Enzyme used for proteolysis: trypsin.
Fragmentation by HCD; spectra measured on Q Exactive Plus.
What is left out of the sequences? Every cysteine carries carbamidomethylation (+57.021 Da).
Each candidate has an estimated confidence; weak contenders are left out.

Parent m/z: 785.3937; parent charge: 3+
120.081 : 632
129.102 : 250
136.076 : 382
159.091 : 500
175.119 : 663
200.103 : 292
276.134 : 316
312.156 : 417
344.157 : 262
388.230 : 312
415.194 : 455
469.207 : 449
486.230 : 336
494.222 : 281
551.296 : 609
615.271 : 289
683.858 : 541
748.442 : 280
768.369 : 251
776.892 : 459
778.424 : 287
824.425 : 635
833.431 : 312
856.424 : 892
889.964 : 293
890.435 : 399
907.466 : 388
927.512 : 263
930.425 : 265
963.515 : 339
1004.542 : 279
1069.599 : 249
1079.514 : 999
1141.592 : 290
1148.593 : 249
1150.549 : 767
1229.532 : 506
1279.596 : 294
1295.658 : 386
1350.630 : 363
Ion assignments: 175.119 y1 | 1004.542 y9 | 1141.592 y10 | 683.858 y12²⁺ | 776.892 y14²⁺ | 833.431 y15²⁺ | 889.964 y16²⁺ | 1350.630 b12 | 824.425 y15-H2O²⁺ | 768.369 b14-NH3²⁺ | 120.081 immonium F
Best match: GNQFELIGEPQHTTSAENLLR - very likely
Calculated mass: 2353.1662 Da | Precursor error: -3.0 ppm | Intensity explained: 29% | Residues the ladder does not order: G1-E5, G8-E9, P10-Q11, T13-L20